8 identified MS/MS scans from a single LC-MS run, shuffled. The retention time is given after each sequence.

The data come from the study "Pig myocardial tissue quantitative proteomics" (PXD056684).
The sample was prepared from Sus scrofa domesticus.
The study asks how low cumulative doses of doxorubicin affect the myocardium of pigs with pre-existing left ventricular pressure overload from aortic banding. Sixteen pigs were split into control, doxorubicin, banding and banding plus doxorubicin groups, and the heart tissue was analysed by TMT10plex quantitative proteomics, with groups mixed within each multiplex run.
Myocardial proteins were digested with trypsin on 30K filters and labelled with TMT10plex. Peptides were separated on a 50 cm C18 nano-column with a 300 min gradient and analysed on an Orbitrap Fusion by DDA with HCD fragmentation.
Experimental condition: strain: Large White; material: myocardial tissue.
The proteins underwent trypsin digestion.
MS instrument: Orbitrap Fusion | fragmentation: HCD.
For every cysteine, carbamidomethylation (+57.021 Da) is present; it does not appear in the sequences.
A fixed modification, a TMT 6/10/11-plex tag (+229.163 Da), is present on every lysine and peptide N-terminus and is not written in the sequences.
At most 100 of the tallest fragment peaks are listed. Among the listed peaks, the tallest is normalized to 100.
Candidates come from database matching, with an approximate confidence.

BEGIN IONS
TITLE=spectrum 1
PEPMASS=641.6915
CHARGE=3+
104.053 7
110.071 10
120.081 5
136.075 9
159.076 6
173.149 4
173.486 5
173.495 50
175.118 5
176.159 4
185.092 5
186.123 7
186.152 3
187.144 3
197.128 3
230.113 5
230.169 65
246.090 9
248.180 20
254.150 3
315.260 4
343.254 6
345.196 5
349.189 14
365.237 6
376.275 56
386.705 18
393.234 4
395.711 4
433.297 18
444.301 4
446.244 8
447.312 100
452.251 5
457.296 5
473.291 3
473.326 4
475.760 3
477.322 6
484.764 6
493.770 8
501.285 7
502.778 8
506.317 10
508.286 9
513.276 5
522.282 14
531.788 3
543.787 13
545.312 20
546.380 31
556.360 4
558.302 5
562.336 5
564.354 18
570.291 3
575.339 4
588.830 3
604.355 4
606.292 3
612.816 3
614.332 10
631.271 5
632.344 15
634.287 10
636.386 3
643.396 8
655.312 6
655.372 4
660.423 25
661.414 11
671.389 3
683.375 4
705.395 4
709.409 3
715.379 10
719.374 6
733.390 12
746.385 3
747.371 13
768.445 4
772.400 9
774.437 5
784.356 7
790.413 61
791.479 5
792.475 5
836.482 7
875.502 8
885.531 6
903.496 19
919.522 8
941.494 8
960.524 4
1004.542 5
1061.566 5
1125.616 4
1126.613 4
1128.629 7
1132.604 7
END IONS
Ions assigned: 104.053 -> M immonium, 159.076 -> internal TG, 230.113 -> internal TGA, 230.169 -> whole tag, 246.090 -> internal MN, 345.196 -> b(1), 376.275 -> y(1), 446.244 -> b(2), 447.312 -> y(2), 545.312 -> b(3), 546.380 -> y(3), 614.332 -> b(4)-H2O, 632.344 -> b(4), 643.396 -> y(4)-NH3, 660.423 -> y(4), 705.395 -> a(5), 715.379 -> b(5)-H2O, 733.390 -> b(5), 772.400 -> b(6)-H2O, 774.437 -> y(5)-NH3, 790.413 -> b(6), 875.502 -> a(7), 903.496 -> b(7), 919.522 -> y(7), 1004.542 -> b(8), 1061.566 -> b(9), 1132.604 -> b(10)
Likeliest peptide: DTVSTGLTGAMNVAK (prob. 99%)
Recorded at 112.4 min

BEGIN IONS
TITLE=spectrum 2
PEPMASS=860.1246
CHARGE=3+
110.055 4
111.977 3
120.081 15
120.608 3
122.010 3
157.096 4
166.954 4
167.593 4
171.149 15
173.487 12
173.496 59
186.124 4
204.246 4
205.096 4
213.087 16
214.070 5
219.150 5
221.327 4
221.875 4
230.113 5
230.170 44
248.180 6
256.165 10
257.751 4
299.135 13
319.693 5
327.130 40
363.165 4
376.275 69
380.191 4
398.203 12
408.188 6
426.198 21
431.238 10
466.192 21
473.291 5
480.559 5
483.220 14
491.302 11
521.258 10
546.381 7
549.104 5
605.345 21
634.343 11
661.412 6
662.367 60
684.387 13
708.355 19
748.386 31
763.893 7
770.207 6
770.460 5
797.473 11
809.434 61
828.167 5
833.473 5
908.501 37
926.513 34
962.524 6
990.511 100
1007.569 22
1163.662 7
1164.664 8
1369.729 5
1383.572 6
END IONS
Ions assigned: 120.081 -> F immonium, 157.096 -> internal VG, 205.096 -> internal FG, 213.087 -> internal PD, 230.170 -> whole tag, 256.165 -> internal VGV, 327.130 -> internal PDN, 376.275 -> y(1), 426.198 -> internal PDNV, 473.291 -> y(2)-H2O, 483.220 -> internal PDNVG, 491.302 -> y(2), 521.258 -> b(3), 605.345 -> y(3), 634.343 -> b(4), 662.367 -> y(4), 684.387 -> b(5)-CH4SO, 748.386 -> b(5), 797.473 -> b(6)-CH4SO, 809.434 -> y(5), 908.501 -> y(6), 926.513 -> b(7)-CH4SO, 990.511 -> b(7), 1007.569 -> y(7), 1163.662 -> y(9), 1164.664 -> y(9) 13C
Likeliest peptide: GM[Oxidation]SLNLEPDNVGVVVFGNDK (prob. 99%)
Recorded at 196.0 min

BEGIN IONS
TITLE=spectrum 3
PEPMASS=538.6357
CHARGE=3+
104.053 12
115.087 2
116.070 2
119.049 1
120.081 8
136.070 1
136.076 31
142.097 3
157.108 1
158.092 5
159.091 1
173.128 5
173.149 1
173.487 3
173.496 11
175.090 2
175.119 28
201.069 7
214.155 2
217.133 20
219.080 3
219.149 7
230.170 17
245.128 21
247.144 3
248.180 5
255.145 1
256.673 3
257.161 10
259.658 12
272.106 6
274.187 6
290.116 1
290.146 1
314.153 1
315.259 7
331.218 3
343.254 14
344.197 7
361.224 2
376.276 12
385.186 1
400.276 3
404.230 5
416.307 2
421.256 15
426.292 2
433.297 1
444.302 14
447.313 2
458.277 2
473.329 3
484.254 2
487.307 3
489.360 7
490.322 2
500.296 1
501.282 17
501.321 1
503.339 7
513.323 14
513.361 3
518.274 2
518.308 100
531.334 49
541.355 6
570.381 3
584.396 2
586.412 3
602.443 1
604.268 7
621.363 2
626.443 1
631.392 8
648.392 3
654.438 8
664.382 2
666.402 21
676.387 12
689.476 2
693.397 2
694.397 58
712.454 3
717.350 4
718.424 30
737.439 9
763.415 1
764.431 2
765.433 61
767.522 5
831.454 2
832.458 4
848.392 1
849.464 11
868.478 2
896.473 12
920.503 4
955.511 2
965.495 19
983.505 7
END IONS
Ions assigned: 104.053 -> M immonium, 120.081 -> F immonium, 136.076 -> Y immonium, 157.108 -> y(1)-H2O, 158.092 -> y(1)-NH3, 175.119 -> y(1), 201.069 -> internal MS-H2O, 217.133 -> internal PF-CO, 219.080 -> internal MS, 219.149 -> internal FV-CO, 230.170 -> whole tag, 245.128 -> internal PF, 247.144 -> internal FV, 257.161 -> y(2)-NH3, 259.658 -> y(4)²⁺, 272.106 -> internal AMS-H2O, 274.187 -> y(2), 290.116 -> internal AMS, 315.259 -> a(1), 343.254 -> b(1), 344.197 -> internal PFV, 404.230 -> y(3)-NH3, 416.307 -> a(2), 421.256 -> y(3), 426.292 -> b(2)-H2O, 444.302 -> b(2), 500.296 -> y(4)-H2O, 501.282 -> y(4)-NH3, 503.339 -> a(3), 513.323 -> b(3)-H2O, 518.308 -> y(4), 531.334 -> b(3), 631.392 -> y(5), 666.402 -> a(4), 676.387 -> b(4)-H2O, 694.397 -> b(4), 718.424 -> y(6), 737.439 -> a(5), 765.433 -> b(5), 831.454 -> y(7)-H2O, 849.464 -> y(7), 868.478 -> a(6), 896.473 -> b(6), 920.503 -> y(8), 955.511 -> a(7), 965.495 -> b(7)-H2O, 983.505 -> b(7)
Likeliest peptide: LTSYAMSIPFVR (prob. 99%)
Recorded at 198.2 min

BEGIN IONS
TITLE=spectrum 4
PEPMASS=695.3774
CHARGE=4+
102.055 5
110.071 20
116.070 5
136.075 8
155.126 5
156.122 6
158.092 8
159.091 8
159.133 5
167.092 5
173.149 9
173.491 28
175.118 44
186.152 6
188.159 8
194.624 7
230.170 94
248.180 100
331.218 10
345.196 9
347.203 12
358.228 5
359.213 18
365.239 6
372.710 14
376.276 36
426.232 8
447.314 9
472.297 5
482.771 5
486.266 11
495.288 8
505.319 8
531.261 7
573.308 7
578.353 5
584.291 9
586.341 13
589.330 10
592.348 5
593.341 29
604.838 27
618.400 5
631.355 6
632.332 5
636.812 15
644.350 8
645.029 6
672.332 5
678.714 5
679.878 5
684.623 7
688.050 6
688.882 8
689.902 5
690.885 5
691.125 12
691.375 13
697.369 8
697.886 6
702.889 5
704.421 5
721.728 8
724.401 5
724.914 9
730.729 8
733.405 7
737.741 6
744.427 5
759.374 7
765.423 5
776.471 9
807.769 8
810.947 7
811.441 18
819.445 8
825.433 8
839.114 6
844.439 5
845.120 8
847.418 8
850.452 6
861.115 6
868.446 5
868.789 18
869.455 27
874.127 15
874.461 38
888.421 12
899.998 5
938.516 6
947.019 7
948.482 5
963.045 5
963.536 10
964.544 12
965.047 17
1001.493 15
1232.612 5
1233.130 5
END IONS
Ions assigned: 102.055 -> E immonium, 158.092 -> y(1)-NH3, 159.091 -> W immonium, 175.118 -> y(1), 230.170 -> whole tag, 331.218 -> a(1), 347.203 -> y(3), 359.213 -> b(1), 472.297 -> b(2), 586.341 -> b(3), 589.330 -> y(5), 593.341 -> y(11)³⁺, 691.125 -> parent-NH3⁴⁺, 691.375 -> parent-NH3⁴⁺ 13C, 730.729 -> b(12)³⁺, 811.441 -> b(14)³⁺, 845.120 -> b(15)³⁺, 847.418 -> y(7), 868.446 -> b(5)-H2O, 868.789 -> b(16)³⁺, 938.516 -> y(12)-NH3²⁺, 947.019 -> y(12)²⁺, 1001.493 -> b(6)
Likeliest peptide: ELNWNDSKKEEELETAR (prob. 99%)
Recorded at 77.8 min

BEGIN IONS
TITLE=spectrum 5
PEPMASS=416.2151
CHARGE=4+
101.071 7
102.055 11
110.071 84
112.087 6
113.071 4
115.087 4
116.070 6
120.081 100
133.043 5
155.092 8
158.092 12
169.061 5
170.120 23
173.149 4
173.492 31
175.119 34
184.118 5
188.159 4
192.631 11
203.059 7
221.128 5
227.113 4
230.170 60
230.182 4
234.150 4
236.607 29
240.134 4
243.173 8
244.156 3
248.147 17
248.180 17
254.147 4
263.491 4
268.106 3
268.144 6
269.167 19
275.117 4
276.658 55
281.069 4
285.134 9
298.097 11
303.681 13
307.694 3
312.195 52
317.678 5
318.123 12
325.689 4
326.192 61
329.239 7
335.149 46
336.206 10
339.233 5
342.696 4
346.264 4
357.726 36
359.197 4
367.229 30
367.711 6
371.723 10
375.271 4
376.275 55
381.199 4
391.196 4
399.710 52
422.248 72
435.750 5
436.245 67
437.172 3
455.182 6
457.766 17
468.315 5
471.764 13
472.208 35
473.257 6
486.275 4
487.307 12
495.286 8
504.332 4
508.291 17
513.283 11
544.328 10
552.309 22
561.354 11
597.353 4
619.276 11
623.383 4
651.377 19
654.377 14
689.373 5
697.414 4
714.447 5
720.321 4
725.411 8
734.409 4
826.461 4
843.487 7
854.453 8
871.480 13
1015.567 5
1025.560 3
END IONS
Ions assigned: 102.055 -> E immonium, 110.071 -> H immonium, 112.087 -> R-NH3 immonium, 120.081 -> F immonium, 133.043 -> C(cam) immonium, 158.092 -> y(1)-NH3, 175.119 -> y(1), 230.170 -> whole tag, 236.607 -> y(3)²⁺, 243.173 -> b(2)²⁺, 307.694 -> b(3)²⁺, 318.123 -> y(2)-NH3, 329.239 -> b(1), 335.149 -> y(2), 336.206 -> b(4)²⁺, 371.723 -> b(5)²⁺, 436.245 -> b(6)²⁺, 455.182 -> y(3)-NH3, 468.315 -> b(2)-NH3, 471.764 -> b(7)²⁺, 472.208 -> y(3), 513.283 -> b(8)-H2O²⁺, 597.353 -> b(3)-NH3, 619.276 -> y(4), 654.377 -> b(4)-NH3, 720.321 -> y(5), 725.411 -> b(5)-NH3, 843.487 -> a(6), 854.453 -> b(6)-NH3, 871.480 -> b(6), 1025.560 -> b(8)-H2O
Likeliest peptide: VREGAEATFHCR (prob. 99%)
Recorded at 17.4 min

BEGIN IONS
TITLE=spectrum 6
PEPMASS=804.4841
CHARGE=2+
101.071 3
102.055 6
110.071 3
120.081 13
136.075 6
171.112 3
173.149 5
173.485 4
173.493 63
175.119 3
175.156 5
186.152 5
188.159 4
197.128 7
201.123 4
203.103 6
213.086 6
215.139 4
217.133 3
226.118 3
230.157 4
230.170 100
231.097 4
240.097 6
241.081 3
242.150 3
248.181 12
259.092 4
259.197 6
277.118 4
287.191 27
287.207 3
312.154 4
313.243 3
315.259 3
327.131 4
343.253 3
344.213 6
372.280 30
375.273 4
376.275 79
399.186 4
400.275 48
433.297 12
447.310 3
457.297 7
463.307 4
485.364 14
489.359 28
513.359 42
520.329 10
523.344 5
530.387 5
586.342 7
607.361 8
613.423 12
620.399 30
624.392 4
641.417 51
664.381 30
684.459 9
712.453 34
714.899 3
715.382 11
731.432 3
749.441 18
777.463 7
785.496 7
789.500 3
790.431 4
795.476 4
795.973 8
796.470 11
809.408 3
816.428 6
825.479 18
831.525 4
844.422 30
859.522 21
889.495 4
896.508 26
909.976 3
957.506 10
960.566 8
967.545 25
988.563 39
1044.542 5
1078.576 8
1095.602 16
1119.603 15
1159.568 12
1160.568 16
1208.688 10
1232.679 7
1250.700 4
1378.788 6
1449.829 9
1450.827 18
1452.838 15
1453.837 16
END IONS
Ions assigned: 101.071 -> Q immonium, 102.055 -> E immonium, 120.081 -> F immonium, 230.170 -> whole tag, 242.150 -> internal LQ, 259.197 -> a(1), 277.118 -> internal FE, 287.191 -> b(1), 372.280 -> a(2), 376.275 -> y(1), 400.275 -> b(2), 485.364 -> a(3), 489.359 -> y(2), 513.359 -> b(3), 613.423 -> a(4), 620.399 -> y(3), 624.392 -> b(4)-NH3, 641.417 -> b(4), 684.459 -> a(5), 712.453 -> b(5), 731.432 -> y(4)-H2O, 749.441 -> y(4), 795.476 -> parent-H2O²⁺, 795.973 -> parent-NH3²⁺, 796.470 -> parent-NH3²⁺ 13C, 831.525 -> a(6), 859.522 -> b(6), 896.508 -> y(5), 960.566 -> a(7), 967.545 -> y(6), 988.563 -> b(7), 1078.576 -> y(7)-NH3, 1095.602 -> y(7), 1119.603 -> b(8), 1208.688 -> y(8), 1232.679 -> b(9)
Likeliest peptide: GLLQAFEMLK (prob. 99%)
Recorded at 245.1 min

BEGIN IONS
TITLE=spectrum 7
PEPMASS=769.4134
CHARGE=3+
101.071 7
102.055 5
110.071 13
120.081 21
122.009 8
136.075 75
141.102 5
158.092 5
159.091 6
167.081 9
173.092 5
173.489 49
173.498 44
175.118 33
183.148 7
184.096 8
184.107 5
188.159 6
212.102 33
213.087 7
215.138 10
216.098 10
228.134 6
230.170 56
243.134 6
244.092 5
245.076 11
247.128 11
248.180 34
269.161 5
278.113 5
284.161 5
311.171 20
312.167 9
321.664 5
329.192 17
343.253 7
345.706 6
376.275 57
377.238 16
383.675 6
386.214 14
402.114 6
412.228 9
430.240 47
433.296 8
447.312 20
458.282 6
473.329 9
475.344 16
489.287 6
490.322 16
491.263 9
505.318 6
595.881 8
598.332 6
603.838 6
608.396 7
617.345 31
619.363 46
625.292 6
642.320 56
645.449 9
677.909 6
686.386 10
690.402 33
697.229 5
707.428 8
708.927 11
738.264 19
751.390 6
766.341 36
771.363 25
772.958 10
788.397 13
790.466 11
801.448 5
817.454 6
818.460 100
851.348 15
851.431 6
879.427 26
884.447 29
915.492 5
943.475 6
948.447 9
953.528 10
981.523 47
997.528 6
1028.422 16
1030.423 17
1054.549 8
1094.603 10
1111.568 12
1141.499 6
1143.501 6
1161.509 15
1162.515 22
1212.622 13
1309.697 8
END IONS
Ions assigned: 101.071 -> Q immonium, 102.055 -> E immonium, 120.081 -> F immonium, 136.075 -> Y immonium, 158.092 -> y(1)-NH3, 175.118 -> y(1), 213.087 -> internal PD, 215.138 -> internal LT, 216.098 -> internal TGG, 228.134 -> internal GGL, 230.170 -> whole tag, 243.134 -> internal LE, 312.167 -> y(3)-NH3, 321.664 -> y(6)²⁺, 329.192 -> y(3), 377.238 -> b(1), 412.228 -> y(4)-H2O, 430.240 -> y(4), 490.322 -> b(2), 619.363 -> b(3), 625.292 -> y(6)-NH3, 642.320 -> y(6), 690.402 -> b(4), 771.363 -> y(7), 790.466 -> a(5), 818.460 -> b(5), 884.447 -> y(8), 953.528 -> a(6), 981.523 -> b(6), 997.528 -> y(9), 1054.549 -> y(10), 1094.603 -> b(7), 1111.568 -> y(11), 1212.622 -> y(12), 1309.697 -> b(10)
Likeliest peptide: FLEAQYLTGGLIEPDTPGR (prob. 99%)
Recorded at 223.8 min

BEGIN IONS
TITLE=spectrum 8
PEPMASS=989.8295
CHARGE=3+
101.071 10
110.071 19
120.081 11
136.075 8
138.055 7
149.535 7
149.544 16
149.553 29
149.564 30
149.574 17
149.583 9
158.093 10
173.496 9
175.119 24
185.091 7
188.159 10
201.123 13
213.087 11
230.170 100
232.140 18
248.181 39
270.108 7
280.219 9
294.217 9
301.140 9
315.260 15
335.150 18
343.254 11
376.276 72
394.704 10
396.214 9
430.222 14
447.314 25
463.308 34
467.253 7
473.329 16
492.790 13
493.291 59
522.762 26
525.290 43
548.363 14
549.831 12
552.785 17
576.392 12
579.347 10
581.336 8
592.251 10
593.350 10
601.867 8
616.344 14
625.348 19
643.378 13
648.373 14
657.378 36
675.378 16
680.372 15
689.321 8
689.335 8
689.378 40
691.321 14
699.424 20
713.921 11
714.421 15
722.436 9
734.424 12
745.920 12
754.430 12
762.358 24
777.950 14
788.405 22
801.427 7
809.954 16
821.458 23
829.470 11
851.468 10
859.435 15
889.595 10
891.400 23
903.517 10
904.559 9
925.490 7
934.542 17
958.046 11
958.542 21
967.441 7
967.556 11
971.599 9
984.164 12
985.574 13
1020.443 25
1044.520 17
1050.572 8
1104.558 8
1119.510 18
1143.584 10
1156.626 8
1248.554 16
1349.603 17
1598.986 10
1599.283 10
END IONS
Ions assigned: 101.071 -> Q immonium, 158.093 -> y(1)-NH3, 175.119 -> y(1), 230.170 -> whole tag, 294.217 -> b(1)²⁺, 335.150 -> y(2), 525.290 -> b(5)²⁺, 592.251 -> y(4), 616.344 -> b(7)-H2O²⁺, 625.348 -> b(7)²⁺, 680.372 -> b(8)-H2O²⁺, 689.378 -> b(8)²⁺, 691.321 -> y(5), 745.920 -> b(9)²⁺, 762.358 -> y(6), 809.954 -> b(10)²⁺, 851.468 -> b(11)-H2O²⁺, 891.400 -> y(7), 934.542 -> b(4), 984.164 -> parent-NH3³⁺, 985.574 -> b(5)-CH4SO, 1020.443 -> y(8), 1119.510 -> y(9), 1248.554 -> y(10), 1349.603 -> y(11)
Likeliest peptide: KM[Oxidation]EADLSQLQTEVEEAVQECR (prob. 99%)
Recorded at 193.8 min